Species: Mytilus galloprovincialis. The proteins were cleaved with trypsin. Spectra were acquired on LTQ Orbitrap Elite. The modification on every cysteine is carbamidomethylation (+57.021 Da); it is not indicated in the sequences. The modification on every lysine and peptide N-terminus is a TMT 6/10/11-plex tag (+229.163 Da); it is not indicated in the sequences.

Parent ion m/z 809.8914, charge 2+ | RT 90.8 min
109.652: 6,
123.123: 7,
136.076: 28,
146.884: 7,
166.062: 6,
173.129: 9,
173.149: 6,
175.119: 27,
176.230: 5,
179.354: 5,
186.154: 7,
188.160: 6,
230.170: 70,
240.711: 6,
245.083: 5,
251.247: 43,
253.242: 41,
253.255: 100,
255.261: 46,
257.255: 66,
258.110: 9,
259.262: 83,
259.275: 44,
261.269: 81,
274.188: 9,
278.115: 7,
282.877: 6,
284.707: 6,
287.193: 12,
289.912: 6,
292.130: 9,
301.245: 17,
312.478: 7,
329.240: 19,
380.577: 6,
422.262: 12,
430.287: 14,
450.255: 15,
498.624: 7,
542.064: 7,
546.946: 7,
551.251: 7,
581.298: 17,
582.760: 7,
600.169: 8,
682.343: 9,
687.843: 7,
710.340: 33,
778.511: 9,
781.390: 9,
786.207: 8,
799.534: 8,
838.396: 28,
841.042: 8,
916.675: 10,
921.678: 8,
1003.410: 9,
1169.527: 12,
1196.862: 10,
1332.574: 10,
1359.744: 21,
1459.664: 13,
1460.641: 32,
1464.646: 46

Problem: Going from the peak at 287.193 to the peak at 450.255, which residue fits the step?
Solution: The match is tyrosine (Y): gap 163.062, residue mass 163.063.

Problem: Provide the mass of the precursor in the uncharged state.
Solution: 1617.768 Da = 2 × (m/z − 1.00728).

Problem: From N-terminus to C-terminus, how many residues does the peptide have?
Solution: Length: 11 residues.

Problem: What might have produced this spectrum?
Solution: GYMEQYNETVR
Conf.: 0.99

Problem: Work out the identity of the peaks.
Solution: 136.076 [Y immonium], 175.119 [y1], 230.170 [cleaved tag], 274.188 [y2], 287.193 [b1], 422.262 [a2], 450.255 [b2], 581.298 [b3], 682.343 [a4], 710.340 [b4], 781.390 [y6], 838.396 [b5], 1169.527 [y9], 1332.574 [y10]

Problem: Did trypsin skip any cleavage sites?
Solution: Missed sites: 0.

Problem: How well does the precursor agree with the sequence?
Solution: The calculated m/z comes out at 809.8903, for an error of +1.4 ppm.

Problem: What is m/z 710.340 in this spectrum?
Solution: Identity of m/z 710.340: b4 - the first 4 residues (GYME), charge 1+.